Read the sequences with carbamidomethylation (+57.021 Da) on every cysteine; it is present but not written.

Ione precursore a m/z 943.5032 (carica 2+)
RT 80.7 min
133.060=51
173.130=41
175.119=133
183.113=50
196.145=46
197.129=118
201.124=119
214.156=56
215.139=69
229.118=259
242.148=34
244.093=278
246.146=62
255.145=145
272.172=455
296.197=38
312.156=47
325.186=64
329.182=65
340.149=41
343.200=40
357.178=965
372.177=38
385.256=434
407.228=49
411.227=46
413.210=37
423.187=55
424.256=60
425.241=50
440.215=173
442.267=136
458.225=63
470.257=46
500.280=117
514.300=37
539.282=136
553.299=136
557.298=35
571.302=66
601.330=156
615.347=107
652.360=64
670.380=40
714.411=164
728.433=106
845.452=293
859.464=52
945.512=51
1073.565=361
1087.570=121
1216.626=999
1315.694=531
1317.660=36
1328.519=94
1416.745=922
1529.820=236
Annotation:
y1 175.119
internal IT-H2O 197.129
a2 201.124
internal QI-CO 214.156
internal IT 215.139
b2 229.118
internal QI 242.148
internal DQ 244.093
y2-NH3 255.145
y2 272.172
internal QIT-H2O 325.186
a3 329.182
b3-NH3 340.149
internal QIT 343.200
b3 357.178
internal VE[Methyl]E 372.177
y3 385.256
a4 442.267
internal DQIT 458.225
b4 470.257
y4 500.280
b5-H2O 553.299
b5 571.302
y5 601.330
b6-H2O 652.360
b6 670.380
y6 714.411
y7 845.452
y9 1073.565
y10 1216.626
y11 1315.694
y12 1416.745
y13 1529.820
Top candidate: LDQITVE[Methyl]EVMLTDIPR
Estimated probability: 75%
Also possible: LDQITVEE[Methyl]VMLTDIPR [15%]
Source protein: Cyclic di-AMP receptor B (darB, O31698) | Residues: 81-96 | Observed mass: 1884.992 Da

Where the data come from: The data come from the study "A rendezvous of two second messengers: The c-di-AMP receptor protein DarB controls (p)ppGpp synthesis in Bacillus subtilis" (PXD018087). The biological material was derived from Bacillus subtilis subsp. subtilis str. 168. The sample: strain: 168; material: affinity pull-down eluate; extract: SDS-PAGE gel band, in-gel trypsin digest. Digestion enzyme: trypsin. The fragments were produced by HCD.